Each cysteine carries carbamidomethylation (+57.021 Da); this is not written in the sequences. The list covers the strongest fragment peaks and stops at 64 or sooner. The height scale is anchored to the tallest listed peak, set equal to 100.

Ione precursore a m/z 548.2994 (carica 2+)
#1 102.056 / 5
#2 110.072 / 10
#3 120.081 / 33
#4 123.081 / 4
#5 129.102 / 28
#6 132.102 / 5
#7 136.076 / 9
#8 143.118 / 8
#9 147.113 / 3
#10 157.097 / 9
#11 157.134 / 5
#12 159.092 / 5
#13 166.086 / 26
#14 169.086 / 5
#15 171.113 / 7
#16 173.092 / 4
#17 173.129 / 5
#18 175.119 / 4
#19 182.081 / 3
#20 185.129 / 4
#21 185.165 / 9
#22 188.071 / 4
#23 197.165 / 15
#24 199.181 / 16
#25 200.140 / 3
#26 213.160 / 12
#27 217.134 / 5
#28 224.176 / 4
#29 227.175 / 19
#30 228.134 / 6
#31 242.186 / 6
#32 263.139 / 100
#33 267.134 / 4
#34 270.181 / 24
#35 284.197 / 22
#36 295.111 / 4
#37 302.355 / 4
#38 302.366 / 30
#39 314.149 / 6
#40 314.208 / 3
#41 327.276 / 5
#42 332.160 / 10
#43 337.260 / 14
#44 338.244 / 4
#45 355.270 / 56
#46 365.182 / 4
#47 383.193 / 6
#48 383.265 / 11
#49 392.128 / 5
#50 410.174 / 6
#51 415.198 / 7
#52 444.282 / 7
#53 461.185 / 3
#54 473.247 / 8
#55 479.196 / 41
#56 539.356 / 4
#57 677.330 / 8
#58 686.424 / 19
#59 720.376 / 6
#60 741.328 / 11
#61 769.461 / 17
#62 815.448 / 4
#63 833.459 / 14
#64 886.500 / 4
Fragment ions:
- y1 +F, 166.09
- y2 +P, 263.14
- y3 +M[Oxidation], 410.17
- y6 +PSF, 741.33
- b2 +KL, 242.19
- b3 +I, 355.27
- b5 +PS, 539.36
- b5 2+, 270.18
- b6 +F, 686.42
- b7 +M[Oxidation], 833.46
- y6-CH4SO, 677.33
- b2-H2O, 224.18
- b3-H2O, 337.26
- b3-NH3, 338.24
- b7-CH4SO, 769.46
- b7-H2O, 815.45
- a3, 327.28
- int. LI-CO, 199.18
- int. LI, 227.18
- int. FM[Oxidation], 295.11
- int. PSF-H2O, 314.15
- int. PSF, 332.16
- int. PSFM[Oxidation], 479.20
- F immonium, 120.08
Candidate sequences:
* KLIPSFM[Oxidation]PF (confidence 99%)
Mods: oxidation on M7 | Molecular formula: C54H82N10O12S | Error: +0.7 ppm | Cleavages seen: 6 of 8 | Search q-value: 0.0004 | Measured neutral mass: 1094.584 Da | Peptide ends: one end was not made by the enzyme

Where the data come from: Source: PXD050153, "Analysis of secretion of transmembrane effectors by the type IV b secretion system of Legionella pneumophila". Species of origin: Legionella pneumophila. The sample was digested using trypsin. Acquisition details: instrument Q Exactive, fragmentation HCD.